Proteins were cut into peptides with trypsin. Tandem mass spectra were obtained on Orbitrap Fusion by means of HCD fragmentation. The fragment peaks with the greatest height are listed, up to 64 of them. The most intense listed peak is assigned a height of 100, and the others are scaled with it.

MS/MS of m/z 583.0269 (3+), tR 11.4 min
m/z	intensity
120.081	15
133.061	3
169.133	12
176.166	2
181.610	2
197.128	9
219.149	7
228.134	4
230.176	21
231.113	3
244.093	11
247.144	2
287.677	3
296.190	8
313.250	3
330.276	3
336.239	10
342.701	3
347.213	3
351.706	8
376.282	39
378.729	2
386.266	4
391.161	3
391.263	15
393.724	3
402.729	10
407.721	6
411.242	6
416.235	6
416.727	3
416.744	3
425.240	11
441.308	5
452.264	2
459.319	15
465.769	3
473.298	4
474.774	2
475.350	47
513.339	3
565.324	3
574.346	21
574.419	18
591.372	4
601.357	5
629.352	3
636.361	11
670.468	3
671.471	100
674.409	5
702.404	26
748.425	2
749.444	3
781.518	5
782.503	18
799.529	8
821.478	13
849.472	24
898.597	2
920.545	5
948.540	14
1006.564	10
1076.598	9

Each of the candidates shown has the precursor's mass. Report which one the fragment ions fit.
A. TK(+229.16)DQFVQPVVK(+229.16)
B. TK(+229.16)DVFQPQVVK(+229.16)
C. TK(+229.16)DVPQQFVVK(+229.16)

A. The number of matched b and y ions is 17 for A, 9 for B and 6 for C.

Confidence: 0.99
Interpreted peaks: {"376.28": "y1", "475.35": "y2", "574.42": "y3", "671.47": "y4", "336.24": "y4++", "799.53": "y5", "898.60": "y6", "459.32": "b2", "574.35": "b3", "287.68": "b3++", "702.40": "b4", "351.71": "b4++", "849.47": "b5", "425.24": "b5++", "948.54": "b6", "474.77": "b6++", "1076.60": "b7", "782.50": "y5-NH3", "636.36": "y9-NH3++", "441.31": "b2-H2O", "342.70": "b4-H2O++", "416.24": "b5-H2O++", "416.73": "b5-NH3++", "465.77": "b6-H2O++", "674.41": "a4", "821.48": "a5", "920.55": "a6", "169.13": "internal PV-CO", "197.13": "internal PV", "219.15": "internal FV-CO", "228.13": "internal VQ", "244.09": "internal DQ", "247.14": "internal FV", "473.30": "internal K(+229.16)D", "601.36": "internal K(+229.16)DQ", "748.43": "internal K(+229.16)DQF", "120.08": "imm F"}